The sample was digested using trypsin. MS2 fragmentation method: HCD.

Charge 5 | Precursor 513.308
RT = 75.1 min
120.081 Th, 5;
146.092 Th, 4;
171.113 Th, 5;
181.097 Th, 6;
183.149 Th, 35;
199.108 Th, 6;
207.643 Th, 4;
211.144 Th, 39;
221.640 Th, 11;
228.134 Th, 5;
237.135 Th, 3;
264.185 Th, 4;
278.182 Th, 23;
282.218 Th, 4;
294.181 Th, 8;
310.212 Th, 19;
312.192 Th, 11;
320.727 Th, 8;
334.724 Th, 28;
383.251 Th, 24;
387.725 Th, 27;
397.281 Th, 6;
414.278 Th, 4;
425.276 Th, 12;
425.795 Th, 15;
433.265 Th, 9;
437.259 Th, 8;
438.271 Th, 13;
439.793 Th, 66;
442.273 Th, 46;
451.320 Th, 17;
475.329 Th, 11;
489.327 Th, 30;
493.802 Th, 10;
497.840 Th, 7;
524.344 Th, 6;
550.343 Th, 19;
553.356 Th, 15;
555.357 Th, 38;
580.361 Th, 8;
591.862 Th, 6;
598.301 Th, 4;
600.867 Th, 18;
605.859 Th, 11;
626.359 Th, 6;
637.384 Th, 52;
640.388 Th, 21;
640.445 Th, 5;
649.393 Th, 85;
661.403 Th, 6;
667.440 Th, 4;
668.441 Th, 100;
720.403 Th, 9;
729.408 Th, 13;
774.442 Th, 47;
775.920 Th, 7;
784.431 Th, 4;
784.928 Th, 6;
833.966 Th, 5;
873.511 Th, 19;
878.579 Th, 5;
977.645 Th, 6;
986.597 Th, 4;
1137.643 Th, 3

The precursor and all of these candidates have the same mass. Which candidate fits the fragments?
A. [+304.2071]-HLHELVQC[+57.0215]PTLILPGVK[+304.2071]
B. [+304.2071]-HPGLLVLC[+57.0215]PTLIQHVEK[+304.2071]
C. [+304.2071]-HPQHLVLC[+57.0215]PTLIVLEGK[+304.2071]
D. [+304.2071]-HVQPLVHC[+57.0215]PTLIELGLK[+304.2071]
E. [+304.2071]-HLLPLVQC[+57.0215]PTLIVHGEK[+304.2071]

Option E, [+304.2071]-HLLPLVQC[+57.0215]PTLIVHGEK[+304.2071]. For the b and y ions, the match counts are 6 for A, 4 for B, 5 for C, 3 for D and 26 for E.

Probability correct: 0.99
Marked peaks: 171.113 int(PT-CO); 181.097 int(PT-H2O); 183.149 int(LP-CO); 199.108 int(PT); 211.144 int(LP); 221.640 b1²⁺; 228.134 int(VQ); 237.135 int(VH); 278.182 b2²⁺; 294.181 int(PTL-H2O); 310.212 int(PLV); 312.192 int(PTL); 334.724 b3²⁺; 383.251 b4²⁺; 387.725 y4²⁺; 414.278 a1; 425.276 int(PTLI); 433.265 y9³⁺; 437.259 y5²⁺; 438.271 int(PLVQ); 439.793 b5²⁺; 442.273 b1; 451.320 y1; 489.327 b6²⁺; 493.802 y6²⁺; 524.344 int(PTLIV); 550.343 y7²⁺; 553.356 b7²⁺; 555.357 b2; 580.361 y2; 591.862 y8-H2O²⁺; 598.301 int(PLVQC[+57.0215]); 600.867 y8²⁺; 637.384 y3; 640.388 y9-H2O²⁺; 640.445 a3; 649.393 y9²⁺; 661.403 int(PTLIVH); 668.441 b3; 720.403 y10-H2O²⁺; 729.408 y10²⁺; 774.442 y4; 784.431 y11-H2O²⁺; 784.928 y11-NH3²⁺; 833.966 y12-H2O²⁺; 873.511 y5; 878.579 b5; 977.645 b6; 986.597 y6